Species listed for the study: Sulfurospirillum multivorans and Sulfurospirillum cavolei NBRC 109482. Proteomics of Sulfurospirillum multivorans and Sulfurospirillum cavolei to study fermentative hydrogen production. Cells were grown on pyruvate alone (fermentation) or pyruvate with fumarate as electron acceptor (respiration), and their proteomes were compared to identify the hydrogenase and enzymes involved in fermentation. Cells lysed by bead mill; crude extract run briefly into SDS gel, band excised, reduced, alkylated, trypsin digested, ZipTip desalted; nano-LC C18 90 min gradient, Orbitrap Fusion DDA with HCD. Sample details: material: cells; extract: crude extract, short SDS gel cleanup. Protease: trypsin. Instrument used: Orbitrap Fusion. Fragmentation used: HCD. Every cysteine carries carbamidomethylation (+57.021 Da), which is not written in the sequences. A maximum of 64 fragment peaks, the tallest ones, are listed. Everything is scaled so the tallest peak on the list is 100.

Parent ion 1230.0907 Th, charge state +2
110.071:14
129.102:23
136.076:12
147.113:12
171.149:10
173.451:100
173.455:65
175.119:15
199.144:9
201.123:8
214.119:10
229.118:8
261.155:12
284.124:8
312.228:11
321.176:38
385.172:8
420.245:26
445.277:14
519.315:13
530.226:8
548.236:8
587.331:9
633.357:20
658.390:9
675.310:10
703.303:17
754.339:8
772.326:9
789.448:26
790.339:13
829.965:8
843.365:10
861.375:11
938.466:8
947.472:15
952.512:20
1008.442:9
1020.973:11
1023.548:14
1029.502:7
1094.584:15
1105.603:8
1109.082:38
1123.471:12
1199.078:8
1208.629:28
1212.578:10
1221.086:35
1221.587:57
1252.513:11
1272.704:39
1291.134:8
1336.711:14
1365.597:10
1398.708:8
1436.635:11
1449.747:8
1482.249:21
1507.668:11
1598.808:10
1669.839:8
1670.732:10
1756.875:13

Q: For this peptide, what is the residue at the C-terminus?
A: K, that is, lysine.

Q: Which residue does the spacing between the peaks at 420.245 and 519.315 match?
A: gap=99.070; residue=valine (V); residue mass=99.068

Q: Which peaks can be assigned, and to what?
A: 110.07 -> immonium H; 129.10 -> y1-H2O; 136.08 -> immonium Y; 147.11 -> y1; 171.15 -> int. VV-CO; 199.14 -> int. VV; 214.12 -> int. VN; 284.12 -> b3-H2O; 321.18 -> y3; 385.17 -> b4-H2O; 420.25 -> y4; 519.32 -> y5; 548.24 -> b5-H2O; 633.36 -> y6; 675.31 -> a6; 703.30 -> b6; 754.34 -> b14 2+; 772.33 -> b7-H2O; 789.45 -> y8; 790.34 -> b7; 843.37 -> b8-H2O; 861.38 -> b8; 938.47 -> y18-H2O 2+; 947.47 -> y18 2+; 952.51 -> y9; 1008.44 -> b9; 1023.55 -> y10; 1094.58 -> y11; 1123.47 -> b10; 1221.09 -> prec-H2O 2+; 1221.59 -> prec-NH3 2+; 1252.51 -> b11; 1336.71 -> y13; 1365.60 -> b12; 1436.64 -> b13; 1507.67 -> b14; 1598.81 -> y15; 1669.84 -> y16; 1670.73 -> b15; 1756.88 -> y17

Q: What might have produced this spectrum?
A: EATTYHSAFDELAAYGVNVVSSK, probability 99%

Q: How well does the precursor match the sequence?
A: Theoretical m/z 1230.0899; mass error +0.7 ppm.

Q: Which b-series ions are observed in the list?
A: b6, b7, b8, b9, b10, b11, b12, b13, b14 and b15.

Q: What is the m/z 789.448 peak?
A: m/z 789.448 is assigned as y8, that is, the last 8 residues (GVNVVSSK), charge 1+.